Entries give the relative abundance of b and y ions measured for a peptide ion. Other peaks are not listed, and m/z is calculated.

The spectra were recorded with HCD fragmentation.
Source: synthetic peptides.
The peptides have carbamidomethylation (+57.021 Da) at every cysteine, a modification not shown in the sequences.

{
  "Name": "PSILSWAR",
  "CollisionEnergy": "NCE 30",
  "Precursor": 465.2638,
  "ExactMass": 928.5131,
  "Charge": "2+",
  "mz": [175.1190, 185.0921, 298.1761, 432.2354, 519.2674, 632.3515, 745.4355, 832.4676],
  "rel": [22, 67, 34, 20, 70, 87, 64, 100],
  "label": ["y_1", "b_2", "b_3", "y_3", "y_4", "y_5", "y_6", "y_7"]
}

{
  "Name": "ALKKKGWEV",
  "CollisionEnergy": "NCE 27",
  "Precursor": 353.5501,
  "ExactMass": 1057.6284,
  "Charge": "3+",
  "mz": [118.0863, 185.1284, 406.7607, 437.7609, 471.2820, 494.3029, 812.5141],
  "rel": [70, 21, 51, 13, 100, 12, 6],
  "label": ["y_1", "b_2", "b_7(2+)", "y_7(2+)", "b_8(2+)", "y_8(2+)", "b_7"]
}

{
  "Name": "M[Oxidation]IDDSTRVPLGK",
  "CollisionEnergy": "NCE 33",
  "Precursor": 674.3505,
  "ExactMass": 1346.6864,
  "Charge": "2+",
  "mz": [147.1128, 204.1343, 261.1267, 317.2183, 376.1537, 414.2711, 418.1844, 429.2638, 467.7186, 486.7773, 491.1806, 513.3395, 516.2449, 544.2908, 572.7870, 578.2126, 600.8328, 669.4406, 770.4883, 835.3615, 857.5203, 934.4299, 972.5472, 1087.5742, 1144.5667, 1200.6583],
  "rel": [17, 59, 22, 6, 13, 58, 8, 8, 12, 10, 7, 8, 6, 8, 2, 1, 8, 8, 14, 16, 33, 28, 34, 100, 16, 10],
  "label": ["y_1", "y_2", "b_2", "y_3", "b_3", "y_4", "b_7(2+)", "y_8(2+)", "b_8(2+)", "y_9(2+)", "b_4", "y_5", "b_9(2+)", "y_10(2+)", "b_10(2+)", "b_5", "y_11(2+)", "y_6", "y_7", "b_7", "y_8", "b_8", "y_9", "y_10", "b_10", "y_11"]
}

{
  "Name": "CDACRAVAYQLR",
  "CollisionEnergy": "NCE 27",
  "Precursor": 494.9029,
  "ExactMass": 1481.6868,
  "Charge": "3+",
  "mz": [175.1190, 276.0649, 288.2030, 290.1661, 325.6847, 332.1205, 347.1020, 367.6391, 416.2616, 417.1733, 452.6918, 488.7880, 534.2235, 568.8033, 579.3250, 604.3218, 650.3621, 654.7948, 661.8353, 663.2338, 734.2709, 749.4304, 820.4676, 833.3393, 904.3764, 1067.4397],
  "rel": [6, 15, 6, 5, 2, 8, 6, 21, 17, 11, 4, 8, 1, 28, 32, 100, 62, 1, 70, 2, 12, 6, 3, 4, 5, 1],
  "label": ["y_1", "b_2", "y_2", "y_4(2+)", "y_5(2+)", "b_5(2+)", "b_3", "b_6(2+)", "y_3", "b_7(2+)", "b_8(2+)", "y_8(2+)", "b_9(2+)", "y_9(2+)", "y_4", "y_10(2+)", "y_5", "b_11(2+)", "y_11(2+)", "b_5", "b_6", "y_6", "y_7", "b_7", "b_8", "b_9"]
}

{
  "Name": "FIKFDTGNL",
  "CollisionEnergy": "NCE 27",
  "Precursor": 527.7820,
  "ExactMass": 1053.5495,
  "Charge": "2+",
  "mz": [132.1019, 246.1448, 261.1598, 303.1663, 376.7025, 389.2547, 404.2140, 405.2133, 462.2347, 536.3231, 651.3501, 666.3093, 752.3978, 794.4043, 809.4192, 907.4883, 923.4622],
  "rel": [37, 15, 31, 3, 3, 4, 3, 3, 8, 11, 16, 3, 11, 100, 35, 16, 44],
  "label": ["y_1", "y_2", "b_2", "y_3", "b_6(2+)", "b_3", "y_4", "b_7(2+)", "b_8(2+)", "b_4", "b_5", "y_6", "b_6", "y_7", "b_7", "y_8", "b_8"]
}

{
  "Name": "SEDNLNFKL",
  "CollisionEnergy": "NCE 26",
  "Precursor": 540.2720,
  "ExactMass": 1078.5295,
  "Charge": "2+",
  "mz": [132.1019, 217.0819, 260.1969, 332.1089, 407.2653, 432.2347, 446.1518, 474.7247, 496.7560, 521.3082, 559.2358, 634.3923, 673.2787, 748.4352, 820.3472, 863.4622, 948.4421, 992.5048],
  "rel": [10, 59, 24, 11, 15, 1, 7, 2, 3, 29, 11, 13, 4, 18, 10, 100, 2, 4],
  "label": ["y_1", "b_2", "y_2", "b_3", "y_3", "y_7(2+)", "b_4", "b_8(2+)", "y_8(2+)", "y_4", "b_5", "y_5", "b_6", "y_6", "b_7", "y_7", "b_8", "y_8"]
}

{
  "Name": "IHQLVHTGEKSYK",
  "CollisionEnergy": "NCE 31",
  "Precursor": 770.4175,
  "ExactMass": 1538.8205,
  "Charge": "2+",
  "mz": [147.1128, 251.1503, 310.1761, 379.2088, 397.2082, 492.2929, 525.3031, 572.3171, 591.3613, 615.8331, 645.3461, 697.3647, 711.3672, 713.8755, 728.4202, 812.4149, 829.4679, 949.4738, 1015.5320, 1048.5422, 1143.6270, 1161.6262, 1289.6848],
  "rel": [8, 100, 11, 64, 21, 29, 12, 5, 28, 8, 27, 16, 16, 85, 10, 21, 4, 67, 14, 42, 18, 45, 55],
  "label": ["y_1", "b_2", "y_2", "b_3", "y_3", "b_4", "y_4", "b_10(2+)", "b_5", "b_11(2+)", "y_11(2+)", "b_12(2+)", "y_6", "y_12(2+)", "b_6", "y_7", "b_7", "y_8", "b_9", "y_9", "b_10", "y_10", "y_11"]
}

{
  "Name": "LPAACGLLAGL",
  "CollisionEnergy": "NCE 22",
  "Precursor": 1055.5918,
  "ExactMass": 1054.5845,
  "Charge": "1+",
  "mz": [211.1441, 282.1812, 353.2183, 373.2445, 486.3286, 513.2490, 543.3501, 570.2704, 683.3545, 703.3807, 774.4178, 796.4386, 845.4550, 867.4757, 924.4971, 942.5077],
  "rel": [1, 1, 1, 1, 1, 10, 1, 12, 50, 10, 7, 70, 3, 100, 25, 6],
  "label": ["b_2", "b_3", "b_4", "y_4", "y_5", "b_5", "y_6", "b_6", "b_7", "y_7", "y_8", "b_8", "y_9", "b_9", "b_10", "y_10"]
}